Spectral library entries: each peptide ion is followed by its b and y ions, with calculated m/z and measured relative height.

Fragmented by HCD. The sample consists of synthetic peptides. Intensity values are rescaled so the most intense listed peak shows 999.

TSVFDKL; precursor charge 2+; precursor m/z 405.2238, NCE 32
- 132.102  86 (y1)
- 189.087  629 (b2)
- 260.197  888 (y2)
- 375.224  567 (y3)
- 522.292  999 (y4)
- 621.361  395 (y5)
- 708.393  210 (y6)

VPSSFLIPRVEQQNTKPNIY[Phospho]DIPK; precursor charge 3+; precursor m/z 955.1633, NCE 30
- 147.113  64 (y1)
- 197.128  149 (b2)
- 244.166  999 (y2)
- 284.160  74 (b3)
- 357.250  191 (y3)
- 371.193  64 (b4)
- 518.261  74 (b5)
- 520.247  43 (y8^2+)
- 584.294  53 (y9^2+)
- 613.351  32 (b11^2+)
- 631.345  138 (b6)
- 634.818  32 (y10^2+)
- 691.839  21 (y11^2+)
- 715.306  32 (y5)
- 741.409  21 (b13^2+)
- 744.429  149 (b7)
- 798.431  43 (b14^2+)
- 848.954  53 (b15^2+)
- 913.002  170 (b16^2+)
- 942.433  21 (y7)
- 961.528  11 (b17^2+)
- 997.583  21 (b9)
- 1018.550  32 (b18^2+)
- 1039.486  521 (y8)
- 1060.530  276 (y17^2+)
- 1075.092  21 (b19^2+)
- 1096.651  11 (b10)
- 1117.073  149 (y18^2+)
- 1167.581  43 (y9)
- 1173.615  149 (y19^2+)
- 1196.607  32 (b20^2+)
- 1225.694  53 (b11)
- 1247.149  96 (y20^2+)
- 1254.120  223 (b21^2+)
- 1268.629  21 (y10)
- 1290.665  85 (y21^2+)
- 1310.662  213 (b22^2+)
- 1334.181  181 (y22^2+)
- 1353.753  21 (b12)
- 1382.707  53 (y23^2+)
- 1481.811  21 (b13)
- 1595.854  11 (b14)

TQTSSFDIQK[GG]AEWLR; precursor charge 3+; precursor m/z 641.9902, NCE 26
- 175.119  90 (y1)
- 230.114  549 (b2)
- 288.203  70 (y2)
- 331.161  90 (b3)
- 418.193  10 (b4)
- 458.754  90 (y6^2+)
- 474.282  140 (y3)
- 522.783  70 (y7^2+)
- 579.325  130 (y8^2+)
- 603.325  200 (y4)
- 625.804  10 (b10^2+)
- 636.838  50 (y9^2+)
- 652.294  20 (b6)
- 674.362  370 (y5)
- 710.373  90 (y10^2+)
- 753.889  160 (y11^2+)
- 767.321  70 (b7)
- 797.405  260 (y12^2+)
- 847.928  999 (y13^2+)
- 880.405  10 (b8)
- 911.958  10 (y14^2+)
- 916.500  210 (y6)
- 1008.463  10 (b9)
- 1044.558  150 (y7)
- 1157.643  50 (y8)
- 1272.670  50 (y9)
- 1419.738  10 (y10)

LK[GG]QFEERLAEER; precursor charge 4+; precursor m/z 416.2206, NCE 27
- 175.119  160 (y1)
- 178.618  40 (b2^2+)
- 304.162  310 (y2)
- 356.229  90 (b2)
- 387.217  160 (y6^2+)
- 393.532  60 (y9^3+)
- 433.204  130 (y3)
- 451.738  829 (y7^2+)
- 484.288  140 (b3)
- 504.241  90 (y4)
- 516.259  999 (y8^2+)
- 516.930  210 (y11^3+)
- 589.794  909 (y9^2+)
- 617.325  80 (y5)
- 631.356  40 (b4)
- 653.823  959 (y10^2+)

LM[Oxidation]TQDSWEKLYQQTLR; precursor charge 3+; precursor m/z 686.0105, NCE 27
- 175.119  30 (y1)
- 261.127  210 (b2)
- 288.203  10 (y2)
- 362.174  40 (b3)
- 389.251  30 (y3)
- 490.233  10 (b4)
- 517.309  60 (y4)
- 525.309  50 (y8^2+)
- 589.830  30 (y9^2+)
- 605.260  20 (b5)
- 624.800  20 (b10^2+)
- 645.368  120 (y5)
- 682.870  40 (y10^2+)
- 726.386  120 (y11^2+)
- 783.899  170 (y12^2+)
- 808.431  170 (y6)
- 847.928  130 (y13^2+)
- 898.452  999 (y14^2+)
- 921.515  100 (y7)
- 971.970  110 (y15^2+)
- 1007.414  20 (b8)
- 1049.610  40 (y8)
- 1178.653  20 (y9)

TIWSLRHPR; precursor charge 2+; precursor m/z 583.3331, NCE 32
- 175.119  999 (y1)
- 215.139  473 (b2)
- 272.172  876 (y2)
- 339.712  158 (y5^2+)
- 383.228  123 (y6^2+)
- 401.218  175 (b3)
- 409.231  719 (y3)
- 476.267  579 (y7^2+)
- 488.250  105 (b4)
- 532.809  193 (y8^2+)
- 678.416  88 (y5)
- 757.436  736 (b6)
- 765.448  228 (y6)
- 894.494  648 (b7)
- 951.527  473 (y7)
- 991.547  140 (b8)

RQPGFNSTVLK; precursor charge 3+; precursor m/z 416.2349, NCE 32
- 147.113  490 (y1)
- 191.614  70 (b3^2+)
- 220.124  90 (b4^2+)
- 260.197  300 (y2)
- 285.167  949 (b2)
- 359.265  110 (y3)
- 439.241  999 (b4)
- 460.313  100 (y4)
- 547.345  150 (y5)
- 586.310  230 (b5)
- 661.388  220 (y6)
- 700.353  60 (b6)
- 808.456  40 (y7)
- 865.478  30 (y8)

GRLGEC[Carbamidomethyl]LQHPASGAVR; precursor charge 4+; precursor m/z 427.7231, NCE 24
- 175.119  70 (y1)
- 214.130  110 (b2)
- 257.143  170 (b5^2+)
- 274.187  120 (y2)
- 327.214  70 (b3)
- 329.188  200 (y7^2+)
- 337.158  200 (b6^2+)
- 345.224  60 (y3)
- 345.861  60 (y10^3+)
- 384.235  260 (b4)
- 393.700  70 (b7^2+)
- 397.717  380 (y8^2+)
- 399.205  150 (y11^3+)
- 402.246  170 (y4)
- 407.205  10 (b11^3+)
- 461.746  270 (y9^2+)
- 489.278  180 (y5)
- 513.278  529 (b5)
- 518.288  699 (y10^2+)
- 526.259  80 (b9^2+)
- 560.315  70 (y6)
- 574.785  20 (b10^2+)
- 598.304  539 (y11^2+)
- 610.304  80 (b11^2+)
- 653.820  30 (b12^2+)
- 657.368  999 (y7)
- 673.309  420 (b6)
- 682.330  40 (b13^2+)
- 786.393  20 (b7)
- 794.427  120 (y8)
- 914.451  10 (b8)
- 922.485  20 (y9)